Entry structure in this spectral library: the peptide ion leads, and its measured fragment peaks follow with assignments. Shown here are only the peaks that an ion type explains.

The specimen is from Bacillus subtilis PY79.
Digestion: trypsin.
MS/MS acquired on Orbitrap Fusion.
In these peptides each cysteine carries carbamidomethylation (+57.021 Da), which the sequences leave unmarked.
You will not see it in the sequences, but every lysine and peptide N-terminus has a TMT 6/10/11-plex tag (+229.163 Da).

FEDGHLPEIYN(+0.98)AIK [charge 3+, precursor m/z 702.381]
<peaks>
102.055 <282> (immonium E)
110.072 <415> (immonium H)
136.076 <173> (immonium Y)
230.171 <1000> (tag ion)
376.277 <726> (y1)
408.199 <363> (b5²⁺)
489.362 <184> (y2)
560.399 <367> (y3)
621.310 <489> (b3)
675.427 <243> (y4)
678.332 <798> (b4)
787.396 <737> (a5)
815.391 <500> (b5)
838.489 <311> (y5)
928.476 <274> (b6)
1007.527 <194> (b7-H2O)
1177.668 <152> (y8)
</peaks>
Conf.: 0.99

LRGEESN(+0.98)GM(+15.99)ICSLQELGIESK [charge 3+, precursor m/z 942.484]
<peaks>
230.171 <416> (tag ion)
258.109 <64> (internal QE)
376.277 <306> (y1)
407.736 <102> (b5²⁺)
451.253 <58> (b6²⁺)
463.309 <599> (y2)
508.766 <1000> (b7²⁺)
537.277 <152> (b8²⁺)
574.341 <109> (y3-H2O)
592.352 <561> (y3)
668.396 <82> (b4-NH3)
685.422 <62> (b4)
705.437 <153> (y4)
747.352 <87> (b11²⁺)
762.458 <797> (y5)
790.870 <76> (b12²⁺)
797.435 <87> (b5-NH3)
814.465 <184> (b5)
875.543 <349> (y6)
901.496 <126> (b6)
986.572 <73> (y7-H2O)
999.499 <104> (b7-NH3)
1004.585 <215> (y7)
1016.524 <640> (b7)
1073.545 <132> (b8)
1115.618 <90> (y8-NH3)
1132.644 <111> (y8)
1156.579 <117> (b9-CH4SO)
1220.579 <363> (b9)
1269.661 <80> (b10-CH4SO)
1516.736 <291> (b12-CH4SO)
1562.713 <104> (b12-H2O)
1757.876 <278> (b14-CH4SO)
</peaks>
Conf.: 0.99

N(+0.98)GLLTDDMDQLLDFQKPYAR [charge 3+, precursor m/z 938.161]
<peaks>
120.081 <228> (immonium F)
136.076 <244> (immonium Y)
175.119 <759> (y1)
230.171 <1000> (tag ion)
345.198 <229> (b1)
402.220 <224> (b2)
487.310 <256> (a3)
506.274 <399> (y4)
515.301 <332> (b3)
628.389 <450> (b4)
844.464 <304> (b6)
959.491 <669> (b7)
1138.660 <772> (y7)
1205.559 <436> (b9)
1253.685 <354> (y8)
1333.619 <155> (b10)
1366.772 <186> (y9)
</peaks>
Conf.: 0.99